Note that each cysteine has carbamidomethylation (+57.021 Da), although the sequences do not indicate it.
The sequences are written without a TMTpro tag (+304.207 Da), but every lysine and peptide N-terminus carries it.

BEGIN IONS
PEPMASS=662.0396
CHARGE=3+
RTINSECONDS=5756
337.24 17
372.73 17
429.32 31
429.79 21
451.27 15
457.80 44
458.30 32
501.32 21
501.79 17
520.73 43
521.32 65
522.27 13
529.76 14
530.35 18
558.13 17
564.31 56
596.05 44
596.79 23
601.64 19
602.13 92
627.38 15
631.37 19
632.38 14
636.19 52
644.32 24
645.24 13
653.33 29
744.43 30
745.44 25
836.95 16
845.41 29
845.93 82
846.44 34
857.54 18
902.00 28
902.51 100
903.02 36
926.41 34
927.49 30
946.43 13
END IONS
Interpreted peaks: 926.41 y9; 631.37 b3 +NVI; 744.43 b4 +I; 857.54 b5 +I; 529.76 b8^2 +GSG; 845.93 b15^2; 902.51 b16^2 +L; 501.32 b2-NH3 or b7^2
Likeliest peptide: NVIIIGSGPAGYTAALY
Posterior probability: 0.90
Molecular formula: C86[13C]7H147N19[15N]2O26
Theoretical neutral mass: 1983.1002 Da
Matched intensity: 25%
Neutral mass: 1983.097 Da
Peptide ends: one end was not made by the enzyme
Residues whose order the peaks leave open: N1-I3, G6-G8, P9-A15

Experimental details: Source species: Streptomyces formicae. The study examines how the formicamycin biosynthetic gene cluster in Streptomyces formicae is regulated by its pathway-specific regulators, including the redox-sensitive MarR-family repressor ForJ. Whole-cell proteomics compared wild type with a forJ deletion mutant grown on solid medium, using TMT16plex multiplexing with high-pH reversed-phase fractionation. Protein digestion was performed with trypsin. The instrument in this experiment was Orbitrap Eclipse; ions were fragmented by CID. The fragment scans are low resolution (about ±0.5 m/z).